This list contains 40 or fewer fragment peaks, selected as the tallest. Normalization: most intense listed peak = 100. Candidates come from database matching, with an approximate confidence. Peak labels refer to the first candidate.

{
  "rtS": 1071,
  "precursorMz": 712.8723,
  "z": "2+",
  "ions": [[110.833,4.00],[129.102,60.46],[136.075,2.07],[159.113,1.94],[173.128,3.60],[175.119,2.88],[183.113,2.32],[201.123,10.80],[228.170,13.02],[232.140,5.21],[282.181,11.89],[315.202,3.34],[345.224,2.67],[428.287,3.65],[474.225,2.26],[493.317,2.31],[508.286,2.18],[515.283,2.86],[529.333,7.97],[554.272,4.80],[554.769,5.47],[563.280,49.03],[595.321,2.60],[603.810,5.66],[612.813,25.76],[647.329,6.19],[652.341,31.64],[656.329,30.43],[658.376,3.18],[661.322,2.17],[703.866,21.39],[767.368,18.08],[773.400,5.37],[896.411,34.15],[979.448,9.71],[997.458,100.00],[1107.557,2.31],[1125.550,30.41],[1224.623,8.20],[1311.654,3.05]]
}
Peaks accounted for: 136.075 -> imm. Y, 173.128 -> a2, 175.119 -> y1, 183.113 -> b2-H2O, 201.123 -> b2, 228.170 -> int VK, 232.140 -> y2, 282.181 -> b3-H2O, 315.202 -> int SVK, 345.224 -> y3, 428.287 -> b4, 508.286 -> y4, 529.333 -> b5, 554.272 -> y10-H2O(2+), 554.769 -> y10-NH3(2+), 563.280 -> y10(2+), 595.321 -> y5, 603.810 -> y11-H2O(2+), 612.813 -> y11(2+), 647.329 -> y12-H2O(2+), 652.341 -> y6, 656.329 -> y12(2+), 658.376 -> b6, 703.866 -> precursor-H2O(2+), 767.368 -> y7, 773.400 -> b7, 896.411 -> y8, 979.448 -> y9-H2O, 997.458 -> y9, 1125.550 -> y10, 1224.623 -> y11, 1311.654 -> y12
Proposed sequence: ISVKTEDGSYLGR - 99%
Modified residues: none | Monoisotopic mass: 1423.7307 Da | Precursor error: -0.5 ppm | Bonds covered: 12 of 12 | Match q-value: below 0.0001 | Stretches of unproven order: none

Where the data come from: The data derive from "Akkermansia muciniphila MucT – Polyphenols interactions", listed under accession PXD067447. The analysed material came from Akkermansia muciniphila ATCC BAA-835. The sample: strain: MucT (ATCC BAA-835); material: cells; medium: basal medium; treatment: vehicle control; time: 21 h. The proteins had been digested by trypsin. Recorded with HCD fragmentation (instrument: Orbitrap Exploris 480).